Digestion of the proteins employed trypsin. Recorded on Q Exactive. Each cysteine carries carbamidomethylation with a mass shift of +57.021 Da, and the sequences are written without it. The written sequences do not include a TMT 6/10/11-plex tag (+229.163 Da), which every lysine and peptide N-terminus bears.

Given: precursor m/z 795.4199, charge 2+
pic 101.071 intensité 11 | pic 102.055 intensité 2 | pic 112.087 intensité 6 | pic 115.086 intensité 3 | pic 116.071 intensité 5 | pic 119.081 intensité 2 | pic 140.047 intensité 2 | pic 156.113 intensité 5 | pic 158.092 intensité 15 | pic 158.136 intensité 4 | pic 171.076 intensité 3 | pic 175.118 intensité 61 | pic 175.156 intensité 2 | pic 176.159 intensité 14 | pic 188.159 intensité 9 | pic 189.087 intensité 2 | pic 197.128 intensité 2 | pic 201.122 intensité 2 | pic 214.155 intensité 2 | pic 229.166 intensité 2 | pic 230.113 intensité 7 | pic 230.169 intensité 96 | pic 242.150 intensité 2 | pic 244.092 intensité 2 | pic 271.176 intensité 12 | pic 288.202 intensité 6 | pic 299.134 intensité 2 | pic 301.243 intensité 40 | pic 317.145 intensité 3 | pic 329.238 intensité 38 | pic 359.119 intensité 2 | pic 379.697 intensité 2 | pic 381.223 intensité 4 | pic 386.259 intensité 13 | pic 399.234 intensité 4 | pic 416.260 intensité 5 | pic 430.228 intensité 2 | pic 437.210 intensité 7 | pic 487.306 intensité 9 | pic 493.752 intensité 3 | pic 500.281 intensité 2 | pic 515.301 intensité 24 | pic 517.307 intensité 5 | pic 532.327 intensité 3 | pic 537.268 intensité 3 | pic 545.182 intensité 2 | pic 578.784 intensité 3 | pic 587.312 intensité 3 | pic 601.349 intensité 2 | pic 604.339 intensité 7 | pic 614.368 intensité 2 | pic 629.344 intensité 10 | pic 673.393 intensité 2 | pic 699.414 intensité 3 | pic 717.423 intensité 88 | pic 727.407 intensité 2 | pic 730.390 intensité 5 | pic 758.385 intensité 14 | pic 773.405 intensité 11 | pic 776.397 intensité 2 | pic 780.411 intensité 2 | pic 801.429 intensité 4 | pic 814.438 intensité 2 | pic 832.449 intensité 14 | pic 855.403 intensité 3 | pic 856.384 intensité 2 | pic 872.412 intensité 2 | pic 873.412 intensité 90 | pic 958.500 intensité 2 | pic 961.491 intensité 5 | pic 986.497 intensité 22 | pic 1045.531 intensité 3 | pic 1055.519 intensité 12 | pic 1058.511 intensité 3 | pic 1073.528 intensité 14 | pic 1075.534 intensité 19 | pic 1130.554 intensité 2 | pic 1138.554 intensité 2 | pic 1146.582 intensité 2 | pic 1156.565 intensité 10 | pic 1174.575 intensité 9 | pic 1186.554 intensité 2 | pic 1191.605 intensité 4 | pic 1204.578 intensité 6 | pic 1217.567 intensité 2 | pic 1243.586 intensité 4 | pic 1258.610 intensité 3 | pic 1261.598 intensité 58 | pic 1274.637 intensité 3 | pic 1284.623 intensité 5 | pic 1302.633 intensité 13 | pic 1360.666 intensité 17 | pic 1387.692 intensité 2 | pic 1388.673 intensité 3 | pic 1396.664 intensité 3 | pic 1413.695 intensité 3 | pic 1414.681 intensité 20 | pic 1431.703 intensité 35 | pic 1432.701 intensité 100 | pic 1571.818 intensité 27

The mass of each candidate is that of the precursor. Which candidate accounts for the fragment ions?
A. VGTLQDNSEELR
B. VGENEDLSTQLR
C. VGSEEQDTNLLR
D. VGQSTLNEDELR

Candidate B. Count of matched b and y ions: 8 for A, 21 for B, 8 for C and 8 for D.

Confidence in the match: 0.99
Annotation:
m/z 175.118: y1 +R
m/z 288.202: y2 +L
m/z 416.260: y3 +Q
m/z 517.307: y4 +T
m/z 604.339: y5 +S
m/z 717.423: y6 +L
m/z 832.449: y7 +D
m/z 961.491: y8 +E
m/z 1075.534: y9 +N
m/z 1204.578: y10 +E
m/z 1261.598: y11 +G
m/z 329.238: b1 +V
m/z 386.259: b2 +G
m/z 515.301: b3 +E
m/z 629.344: b4 +N
m/z 758.385: b5 +E
m/z 873.412: b6 +D
m/z 986.497: b7 +L
m/z 1073.528: b8 +S
m/z 1174.575: b9 +T
m/z 1302.633: b10 +Q
m/z 158.092: y1-NH3
m/z 271.176: y2-NH3
m/z 399.234: y3-NH3
m/z 500.281: y4-NH3
m/z 587.312: y5-NH3
m/z 699.414: y6-H2O
m/z 814.438: y7-H2O
m/z 1058.511: y9-NH3
m/z 1243.586: y11-H2O
m/z 855.403: b6-H2O
m/z 856.384: b6-NH3
m/z 1055.519: b8-H2O
m/z 1156.565: b9-H2O
m/z 1284.623: b10-H2O
m/z 301.243: a1
m/z 487.306: a3
m/z 601.349: a4
m/z 730.390: a5
m/z 958.500: a7
m/z 1045.531: a8
m/z 1146.582: a9
m/z 1274.637: a10
m/z 171.076: internal-ST-H2O
m/z 189.087: internal-ST
m/z 201.122: internal-LS
m/z 214.155: internal-QL-CO
m/z 230.113: internal-TQ
m/z 242.150: internal-QL
m/z 244.092: internal-EN
m/z 299.134: internal-STQ-H2O
m/z 317.145: internal-STQ
m/z 359.119: internal-NED
m/z 430.228: internal-LSTQ
m/z 101.071: imm Q
m/z 102.055: imm E
m/z 112.087: imm R-NH3
m/z 230.169: intact tag